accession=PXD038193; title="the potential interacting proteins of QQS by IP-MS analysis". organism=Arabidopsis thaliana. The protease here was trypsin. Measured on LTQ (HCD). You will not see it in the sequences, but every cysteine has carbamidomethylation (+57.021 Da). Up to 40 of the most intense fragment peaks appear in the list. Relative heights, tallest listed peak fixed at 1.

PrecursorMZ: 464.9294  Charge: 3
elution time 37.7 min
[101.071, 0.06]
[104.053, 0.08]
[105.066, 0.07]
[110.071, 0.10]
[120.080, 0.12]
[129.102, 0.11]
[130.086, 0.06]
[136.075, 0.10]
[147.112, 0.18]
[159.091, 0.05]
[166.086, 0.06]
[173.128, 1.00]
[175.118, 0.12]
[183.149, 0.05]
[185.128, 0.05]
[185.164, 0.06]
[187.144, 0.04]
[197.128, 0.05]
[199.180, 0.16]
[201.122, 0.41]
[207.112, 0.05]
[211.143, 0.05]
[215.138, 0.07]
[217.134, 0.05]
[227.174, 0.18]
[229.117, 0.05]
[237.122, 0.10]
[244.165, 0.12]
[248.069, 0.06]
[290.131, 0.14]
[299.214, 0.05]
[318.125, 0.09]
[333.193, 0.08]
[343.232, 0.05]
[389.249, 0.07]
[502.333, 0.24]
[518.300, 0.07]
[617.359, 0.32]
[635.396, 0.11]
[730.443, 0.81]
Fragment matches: y1 = 175.118, y5 = 635.396, b2 = 248.069, imm. H = 110.071
ID: SCLLVNAPLIHR (60%)
Neutral mass: 1391.766 Da